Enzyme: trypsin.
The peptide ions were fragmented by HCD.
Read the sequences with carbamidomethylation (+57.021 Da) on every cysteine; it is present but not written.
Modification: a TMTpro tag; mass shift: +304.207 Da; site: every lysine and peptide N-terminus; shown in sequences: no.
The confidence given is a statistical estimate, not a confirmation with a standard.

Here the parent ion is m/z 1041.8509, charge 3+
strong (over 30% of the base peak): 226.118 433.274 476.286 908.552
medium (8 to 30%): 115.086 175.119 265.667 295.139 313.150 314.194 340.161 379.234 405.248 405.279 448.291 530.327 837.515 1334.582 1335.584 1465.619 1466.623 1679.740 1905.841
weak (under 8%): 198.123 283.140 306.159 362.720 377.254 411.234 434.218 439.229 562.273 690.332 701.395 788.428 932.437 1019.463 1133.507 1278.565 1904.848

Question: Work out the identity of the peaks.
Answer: y1 (175.119), int. PQ-CO (198.123), int. PQ (226.118), int. PQG (283.140), int. PQS-H2O (295.139), y2 (306.159), int. PQS (313.150), int. PQGG (340.161), int. PPLA (379.234), int. PPPL (405.248), a1 (405.279), b1 (433.274), y3 (434.218), int. PQGGV (439.229), int. PPPLA (476.286), b2 (530.327), y4 (562.273), y5 (690.332), b5 (837.515), b6 (908.552), y7 (932.437), y8 (1019.463), y9 (1133.507), y12 (1334.582), y12 iso1 (1335.584), y13 (1465.619), y13 iso1 (1466.623)

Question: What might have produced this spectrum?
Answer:
  QPPPLAPQSPQGGVMGGSNSNQQQQMR (prob. 0.99)

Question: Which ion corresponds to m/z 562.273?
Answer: The identity of the m/z 562.273 peak is y4: the last 4 residues (QQMR), charge 1+.

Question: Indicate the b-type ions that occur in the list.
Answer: b1, b2, b5 and b6.

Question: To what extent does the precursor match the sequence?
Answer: Theoretical m/z 1041.8510; mass error -0.1 ppm.

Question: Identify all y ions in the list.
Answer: y1, y2, y3, y4, y5, y7, y8, y9, y12 and y13.